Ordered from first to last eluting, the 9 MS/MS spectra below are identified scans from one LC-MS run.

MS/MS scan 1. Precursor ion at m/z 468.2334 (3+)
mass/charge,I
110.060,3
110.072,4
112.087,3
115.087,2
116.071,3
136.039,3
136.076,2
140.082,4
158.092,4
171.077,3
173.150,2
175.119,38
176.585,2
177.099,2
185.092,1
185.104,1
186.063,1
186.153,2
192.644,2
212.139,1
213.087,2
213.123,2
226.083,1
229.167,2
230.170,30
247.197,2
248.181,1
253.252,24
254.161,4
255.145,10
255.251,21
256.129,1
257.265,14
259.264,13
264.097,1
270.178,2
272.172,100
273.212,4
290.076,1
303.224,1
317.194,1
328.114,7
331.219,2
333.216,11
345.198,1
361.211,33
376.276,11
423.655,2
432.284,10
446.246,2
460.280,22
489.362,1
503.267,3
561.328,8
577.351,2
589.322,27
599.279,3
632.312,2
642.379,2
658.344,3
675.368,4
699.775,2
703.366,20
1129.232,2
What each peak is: y1 175.12, y2 272.17, y5 599.28, b1 361.21, b2 460.28, b3 589.32, b4 703.37, y1-NH3 158.09, y2-H2O 254.16, y2-NH3 255.15, a1 333.22, a2 432.28, a3 561.33, a4 675.37, internal PD-CO 185.09, internal PD 213.09, internal PDD 328.11, R-NH3 immonium 112.09, tag ion 230.17
Best match: [TMT6plex]-MVENTPDDPR
ID confidence: very strong
PTMs: a TMT 6/10/11-plex tag on the N-terminus; Precursor mass error: +1.6 ppm; Residues the ladder does not order: P6-D8

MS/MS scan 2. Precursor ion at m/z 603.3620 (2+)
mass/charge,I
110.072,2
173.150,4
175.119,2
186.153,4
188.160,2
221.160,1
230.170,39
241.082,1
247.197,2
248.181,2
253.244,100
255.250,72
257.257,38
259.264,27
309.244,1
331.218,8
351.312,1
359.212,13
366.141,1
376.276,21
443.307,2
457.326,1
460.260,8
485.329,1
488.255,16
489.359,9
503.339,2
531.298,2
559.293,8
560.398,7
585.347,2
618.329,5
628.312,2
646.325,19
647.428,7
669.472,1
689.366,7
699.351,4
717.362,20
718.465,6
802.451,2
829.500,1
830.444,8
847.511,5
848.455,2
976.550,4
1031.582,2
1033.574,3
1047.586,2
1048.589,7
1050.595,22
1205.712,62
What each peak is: y1 376.28, y2 489.36, y3 560.40, y4 647.43, y5 718.47, y6 847.51, b1 359.21, b2 488.26, b3 559.29, b4 646.33, b5 717.36, b6 830.44, y6-H2O 829.50, b4-H2O 628.31, b5-H2O 699.35, a1 331.22, a2 460.26, a3 531.30, a4 618.33, a5 689.37, a6 802.45, precursor 1205.71, tag ion 230.17
Best match: [TMT6plex]-EEASAIK[TMT6plex]
ID confidence: very strong
PTMs: a TMT 6/10/11-plex tag on the N-terminus and a TMT 6/10/11-plex tag on K7; Precursor mass error: +2.1 ppm; Residues the ladder does not order: none

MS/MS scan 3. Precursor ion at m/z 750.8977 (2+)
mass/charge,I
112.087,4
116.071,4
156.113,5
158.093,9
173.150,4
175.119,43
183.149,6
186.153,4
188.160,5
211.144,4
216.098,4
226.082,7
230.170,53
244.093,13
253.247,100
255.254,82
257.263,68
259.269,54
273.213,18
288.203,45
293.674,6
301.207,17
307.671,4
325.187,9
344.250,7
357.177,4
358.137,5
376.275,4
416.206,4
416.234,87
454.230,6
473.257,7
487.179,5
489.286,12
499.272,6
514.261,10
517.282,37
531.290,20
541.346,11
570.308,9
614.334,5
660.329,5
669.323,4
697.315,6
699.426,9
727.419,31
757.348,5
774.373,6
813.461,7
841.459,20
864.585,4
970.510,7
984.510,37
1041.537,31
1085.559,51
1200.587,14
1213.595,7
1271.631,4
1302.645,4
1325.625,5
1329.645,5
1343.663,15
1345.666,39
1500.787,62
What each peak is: y1 175.12, y2 288.20, y4 531.29, y5 660.33, y6 774.37, y8 984.51, y9 1085.56, y10 1200.59, b1 301.21, b2 416.23, b3 517.28, b4 614.33, b5 727.42, b6 841.46, b7 970.51, b9 1213.60, y1-NH3 158.09, y4-NH3 514.26, y6-NH3 757.35, b3-H2O 499.27, a1 273.21, a3 489.29, a5 699.43, precursor 1500.79, internal PI-CO 183.15, internal PI 211.14, internal NE-CO 216.10, internal NE-H2O 226.08, internal NE 244.09, internal PIN 325.19, internal INE 357.18, internal NEN 358.14, internal PINE 454.23, internal NENE 487.18, internal PINENE 697.32, R-NH3 immonium 112.09, tag ion 230.17
Best match: [TMT6plex]-ADTPINENEIR
ID confidence: very strong
PTMs: a TMT 6/10/11-plex tag on the N-terminus; Precursor mass error: +1.7 ppm; Residues the ladder does not order: N8-E9

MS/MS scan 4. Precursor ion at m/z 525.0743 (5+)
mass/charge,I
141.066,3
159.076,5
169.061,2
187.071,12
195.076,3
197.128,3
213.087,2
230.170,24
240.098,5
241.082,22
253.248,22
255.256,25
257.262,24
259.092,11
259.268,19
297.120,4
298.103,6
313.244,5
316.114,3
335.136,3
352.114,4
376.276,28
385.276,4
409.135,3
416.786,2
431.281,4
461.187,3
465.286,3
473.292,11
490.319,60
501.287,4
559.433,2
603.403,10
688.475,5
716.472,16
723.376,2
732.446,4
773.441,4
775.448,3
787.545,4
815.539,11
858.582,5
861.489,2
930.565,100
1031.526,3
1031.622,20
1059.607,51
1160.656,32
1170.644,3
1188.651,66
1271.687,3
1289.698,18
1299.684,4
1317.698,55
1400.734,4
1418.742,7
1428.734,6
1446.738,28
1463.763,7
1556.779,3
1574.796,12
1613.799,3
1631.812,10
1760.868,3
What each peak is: y1 376.28, y2 490.32, y3 603.40, y4 732.45, y5 861.49, b2 716.47, b3 815.54, b4 930.57, b5 1059.61, b6 1188.65, b7 1317.70, b8 1446.74, b9 1574.80, b10 1631.81, b11 1760.87, y2-NH3 473.29, b6-H2O 1170.64, b7-H2O 1299.68, b8-H2O 1428.73, b9-H2O 1556.78, b10-H2O 1613.80, a1 559.43, a2 688.48, a3 787.55, a6 1160.66, a7 1289.70, a8 1418.74, internal GE-CO 159.08, internal GE-H2O 169.06, internal GE 187.07, internal EE-H2O 241.08, internal EE 259.09, internal GEE-H2O 298.10, internal GEE 316.11, tag ion 230.17
Best match: [TMT6plex]-K[TMT6plex]EVDEEEEQGEEEINK[TMT6plex]
ID confidence: very strong
PTMs: a TMT 6/10/11-plex tag on the N-terminus, a TMT 6/10/11-plex tag on K1 and a TMT 6/10/11-plex tag on K16; Precursor mass error: +1.0 ppm; Residues the ladder does not order: K1-E2

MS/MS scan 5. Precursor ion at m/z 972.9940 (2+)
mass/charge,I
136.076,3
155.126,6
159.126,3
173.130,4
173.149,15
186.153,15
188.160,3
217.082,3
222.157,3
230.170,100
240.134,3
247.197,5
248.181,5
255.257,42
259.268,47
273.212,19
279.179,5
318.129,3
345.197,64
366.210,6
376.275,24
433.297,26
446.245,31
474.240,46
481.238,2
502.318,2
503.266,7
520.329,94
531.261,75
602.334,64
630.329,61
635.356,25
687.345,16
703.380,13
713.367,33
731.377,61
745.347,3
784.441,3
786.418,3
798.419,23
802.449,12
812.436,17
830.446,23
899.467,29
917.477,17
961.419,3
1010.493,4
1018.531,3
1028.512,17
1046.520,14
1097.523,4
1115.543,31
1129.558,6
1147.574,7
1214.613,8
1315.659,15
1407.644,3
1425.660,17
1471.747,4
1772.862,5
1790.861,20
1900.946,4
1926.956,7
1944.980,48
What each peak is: y1 376.28, y2 433.30, y3 520.33, y4 635.36, y5 798.42, y6 899.47, y7 1028.51, y8 1115.54, y9 1214.61, y10 1315.66, y12 1471.75, b1 345.20, b2 474.24, b3 531.26, b4 630.33, b5 731.38, b6 830.45, b7 917.48, b8 1046.52, b9 1147.57, b11 1425.66, y3-H2O 502.32, y7-H2O 1010.49, y8-H2O 1097.52, b5-H2O 713.37, b6-H2O 812.44, b9-H2O 1129.56, b11-H2O 1407.64, a2 446.25, a3 503.27, a4 602.33, a5 703.38, a6 802.45, a8 1018.53, precursor 1944.98, internal SE 217.08, internal SET 318.13, Y immonium 136.08, tag ion 230.17
Best match: [TMT6plex]-DEGVTVSETYDSGK[TMT6plex]
ID confidence: very strong
PTMs: a TMT 6/10/11-plex tag on the N-terminus and a TMT 6/10/11-plex tag on K14; Precursor mass error: +0.2 ppm; Residues the ladder does not order: none

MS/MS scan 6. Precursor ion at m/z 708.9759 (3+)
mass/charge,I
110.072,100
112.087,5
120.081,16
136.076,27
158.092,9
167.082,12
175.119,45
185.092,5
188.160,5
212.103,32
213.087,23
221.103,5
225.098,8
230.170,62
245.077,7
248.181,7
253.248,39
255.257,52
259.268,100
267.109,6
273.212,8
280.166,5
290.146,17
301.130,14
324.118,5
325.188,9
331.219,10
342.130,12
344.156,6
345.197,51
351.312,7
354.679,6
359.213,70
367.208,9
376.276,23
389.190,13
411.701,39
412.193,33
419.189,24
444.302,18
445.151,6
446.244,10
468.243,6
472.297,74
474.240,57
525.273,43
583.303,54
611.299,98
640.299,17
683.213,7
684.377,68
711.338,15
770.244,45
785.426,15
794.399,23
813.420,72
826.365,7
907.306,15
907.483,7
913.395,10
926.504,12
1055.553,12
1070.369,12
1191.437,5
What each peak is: y1 175.12, y2 290.15, y3 419.19, y5 683.21, y6 770.24, y7 907.31, y8 1070.37, b1 359.21, b2 472.30, b4 684.38, b5 813.42, b6 926.50, b7 1055.55, y1-NH3 158.09, y7-H2O(2+) 445.15, a1 331.22, a2 444.30, a5 785.43, internal PDE-H2O 324.12, internal PDE 342.13, H immonium 110.07, R-NH3 immonium 112.09, Y immonium 136.08, tag ion 230.17
Best match: [+229.1629]-EIPDEIEYHSC[+45.9877]DEDR
ID confidence: strong

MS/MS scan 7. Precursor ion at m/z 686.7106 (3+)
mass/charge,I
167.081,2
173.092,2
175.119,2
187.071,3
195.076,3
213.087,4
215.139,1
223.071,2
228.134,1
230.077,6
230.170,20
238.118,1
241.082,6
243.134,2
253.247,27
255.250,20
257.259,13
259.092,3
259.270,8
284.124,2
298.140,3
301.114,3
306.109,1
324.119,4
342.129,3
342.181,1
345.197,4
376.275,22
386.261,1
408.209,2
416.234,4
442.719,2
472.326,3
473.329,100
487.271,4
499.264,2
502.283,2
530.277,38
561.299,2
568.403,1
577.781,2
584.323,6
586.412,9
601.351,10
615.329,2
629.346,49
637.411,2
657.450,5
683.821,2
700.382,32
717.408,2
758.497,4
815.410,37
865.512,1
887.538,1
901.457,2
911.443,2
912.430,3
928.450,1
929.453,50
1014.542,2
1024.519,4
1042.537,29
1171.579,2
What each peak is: y1 376.28, y2 473.33, y3 586.41, y4 657.45, y5 758.50, y6 887.54, b1 345.20, b2 416.23, b3 530.28, b4 629.35, b5 700.38, b6 815.41, b7 929.45, b8 1042.54, b9 1171.58, y3-H2O 568.40, b7-H2O 911.44, b7-NH3 912.43, b8-H2O 1024.52, a3 502.28, a4 601.35, a7 901.46, a8 1014.54, internal TA 173.09, internal AD 187.07, internal LE-CO 215.14, internal NL 228.13, internal DN 230.08, internal EE-H2O 241.08, internal LE 243.13, internal EE 259.09, internal ADN 301.11, tag ion 230.17
Best match: [TMT6plex]-DANVADNLEETALPK[TMT6plex]
ID confidence: very strong
PTMs: a TMT 6/10/11-plex tag on the N-terminus and a TMT 6/10/11-plex tag on K15; Precursor mass error: +2.6 ppm; Residues the ladder does not order: none

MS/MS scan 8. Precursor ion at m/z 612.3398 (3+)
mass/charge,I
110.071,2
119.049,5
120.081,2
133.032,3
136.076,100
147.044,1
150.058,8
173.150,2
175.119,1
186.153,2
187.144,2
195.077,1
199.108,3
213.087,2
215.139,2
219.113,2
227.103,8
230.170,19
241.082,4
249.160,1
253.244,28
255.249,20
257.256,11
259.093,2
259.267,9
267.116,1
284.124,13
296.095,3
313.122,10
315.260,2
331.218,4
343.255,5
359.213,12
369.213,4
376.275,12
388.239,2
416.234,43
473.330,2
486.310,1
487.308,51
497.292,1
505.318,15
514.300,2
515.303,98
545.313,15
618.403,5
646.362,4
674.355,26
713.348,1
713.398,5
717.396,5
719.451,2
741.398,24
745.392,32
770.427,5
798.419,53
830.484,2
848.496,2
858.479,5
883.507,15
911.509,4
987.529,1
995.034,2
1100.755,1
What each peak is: y1 376.28, y2 505.32, y3 618.40, y4 719.45, y5 848.50, b1 343.26, b3 545.31, b4 674.36, b5 745.39, b6 858.48, b7 987.53, y2-H2O 487.31, y5-H2O 830.48, y5-NH3(2+) 416.23, a1 315.26, a4 646.36, a5 717.40, tag ion 230.17
Best match: [TMT6plex]-LSDEAIEETLEK[TMT6plex]
ID confidence: very strong
PTMs: a TMT 6/10/11-plex tag on the N-terminus and a TMT 6/10/11-plex tag on K12; Precursor mass error: -0.1 ppm; Residues the ladder does not order: S2-D3

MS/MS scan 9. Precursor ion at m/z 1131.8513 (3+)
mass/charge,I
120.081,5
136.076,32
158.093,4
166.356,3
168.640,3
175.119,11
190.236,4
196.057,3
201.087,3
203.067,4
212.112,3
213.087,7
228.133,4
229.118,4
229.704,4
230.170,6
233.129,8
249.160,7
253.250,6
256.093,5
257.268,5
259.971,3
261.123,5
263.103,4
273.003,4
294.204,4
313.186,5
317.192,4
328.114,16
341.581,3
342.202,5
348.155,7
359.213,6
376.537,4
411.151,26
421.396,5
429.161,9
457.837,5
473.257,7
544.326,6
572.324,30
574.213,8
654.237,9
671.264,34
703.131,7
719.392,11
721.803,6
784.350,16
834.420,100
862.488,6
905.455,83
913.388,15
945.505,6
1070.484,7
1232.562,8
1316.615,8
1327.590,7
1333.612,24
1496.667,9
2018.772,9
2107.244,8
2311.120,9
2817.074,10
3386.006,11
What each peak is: y1 175.12, y3 411.15, y4 574.21, y5 671.26, y6 784.35, y7 913.39, b1 359.21, b2 473.26, b3 572.32, b4 719.39, b5 834.42, b6 905.46, b9 1232.56, b10 1333.61, b11 1496.67, y1-NH3 158.09, y5-NH3 654.24, a3 544.33, internal AE 201.09, internal DS 203.07, internal PD 213.09, internal AGV 228.13, internal LD 229.12, internal PY-CO 233.13, internal PY 261.12, internal FD 263.10, internal PDD 328.11, internal ILD 342.20, internal PYS 348.16, internal PDDT 429.16, F immonium 120.08, Y immonium 136.08, tag ion 230.17
Best match: [+229.1629]-ENVFDAPDDTYILDSAEEAGVELPYSC[+45.9877]R
ID confidence: strong

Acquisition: The sample was prepared from Lathyrus oleraceus subsp. oleraceus. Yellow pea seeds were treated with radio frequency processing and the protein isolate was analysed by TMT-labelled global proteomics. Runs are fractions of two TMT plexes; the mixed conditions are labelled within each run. Conditions of this sample: material: seed protein isolate. The enzyme used for digestion was trypsin. Data acquired on Q Exactive.